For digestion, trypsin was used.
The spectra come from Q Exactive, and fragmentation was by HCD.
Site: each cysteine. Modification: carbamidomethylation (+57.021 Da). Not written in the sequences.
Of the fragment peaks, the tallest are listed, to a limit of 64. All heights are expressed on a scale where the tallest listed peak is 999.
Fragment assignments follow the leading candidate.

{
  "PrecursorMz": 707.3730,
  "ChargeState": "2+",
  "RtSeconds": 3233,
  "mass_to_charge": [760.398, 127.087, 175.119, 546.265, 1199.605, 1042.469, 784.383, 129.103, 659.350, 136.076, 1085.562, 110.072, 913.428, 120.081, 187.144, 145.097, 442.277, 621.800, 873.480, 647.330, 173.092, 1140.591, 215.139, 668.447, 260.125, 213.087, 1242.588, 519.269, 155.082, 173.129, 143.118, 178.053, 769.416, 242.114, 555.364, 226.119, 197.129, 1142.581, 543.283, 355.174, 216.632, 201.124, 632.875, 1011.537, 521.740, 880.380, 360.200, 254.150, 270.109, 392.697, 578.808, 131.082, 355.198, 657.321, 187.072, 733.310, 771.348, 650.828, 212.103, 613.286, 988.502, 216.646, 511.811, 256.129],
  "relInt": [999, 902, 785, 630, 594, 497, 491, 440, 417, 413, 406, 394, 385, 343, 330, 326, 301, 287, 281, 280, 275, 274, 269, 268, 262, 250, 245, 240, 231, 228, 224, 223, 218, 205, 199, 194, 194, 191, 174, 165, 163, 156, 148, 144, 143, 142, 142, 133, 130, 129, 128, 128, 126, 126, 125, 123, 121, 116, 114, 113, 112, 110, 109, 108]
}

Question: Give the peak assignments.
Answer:
175.119,y1
360.200,y3
546.265,y5
659.350,y6
760.398,y7
873.480,y8
988.502,y9
1085.562,y10
543.283,y10^2+
1142.581,y11
1199.605,y12
650.828,y13^2+
215.139,b2
197.129,b2-18
254.150,b3-18
187.144,a2
212.103,int. GGP
270.109,int. GPD

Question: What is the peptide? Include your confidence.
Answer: ITGGPDLTLGEANR
Assignment confidence: 99%

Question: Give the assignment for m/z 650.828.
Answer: The ion observed at m/z 650.828 is y13^2+. It represents the last 13 residues (TGGPDLTLGEANR), charge 2+.